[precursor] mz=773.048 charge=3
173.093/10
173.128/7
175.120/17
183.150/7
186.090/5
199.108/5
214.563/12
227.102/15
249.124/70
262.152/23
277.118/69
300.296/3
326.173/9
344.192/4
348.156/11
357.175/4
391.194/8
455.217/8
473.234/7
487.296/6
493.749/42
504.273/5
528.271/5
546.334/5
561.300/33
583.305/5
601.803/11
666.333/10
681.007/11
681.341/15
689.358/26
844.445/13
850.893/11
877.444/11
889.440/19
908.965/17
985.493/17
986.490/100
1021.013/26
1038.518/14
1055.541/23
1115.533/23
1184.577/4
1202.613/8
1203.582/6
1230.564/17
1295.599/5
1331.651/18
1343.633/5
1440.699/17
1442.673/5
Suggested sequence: FEAGSKEKPLDEPEAQGLESR - 0.99
Modifications: none
Molecular formula: C99H157N27O37
Theoretical neutral mass: 2316.1234 Da
Intensity explained: 78%
Backbone bonds with an ion: 12 of 20
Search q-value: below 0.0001
Source protein: Death-inducer obliterator 1 (Dido1, Q8C9B9)
Order not shown by the fragments: F1-E2, G4-K8, P9-L10, E14-A15, G17-L18
Ion assignments: {"175.120": "y1", "199.108": "internal EP-CO", "227.102": "internal EP", "249.124": "a2", "262.152": "y2", "277.118": "b2", "326.173": "internal PLD", "344.192": "internal AGSK", "348.156": "b3", "391.194": "y3", "455.217": "internal PLDE", "493.749": "y9++", "561.300": "y5", "601.803": "b11++", "666.333": "b12++", "681.007": "y19+++", "681.341": "y19+++ isotope", "689.358": "y6", "877.444": "b8", "889.440": "y8", "985.493": "y18++", "986.490": "y9", "1021.013": "y19++", "1115.533": "y10", "1202.613": "b11", "1230.564": "y11", "1331.651": "b12", "1440.699": "y13"}

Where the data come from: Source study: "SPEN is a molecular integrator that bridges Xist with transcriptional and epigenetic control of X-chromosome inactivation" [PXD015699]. Organism(s): Mus musculus. Sample details: material: nuclear extract; extract: GFP-trap immunoprecipitate. Digestion was done with trypsin. Tandem mass spectra were obtained on Q Exactive HF-X by means of HCD fragmentation.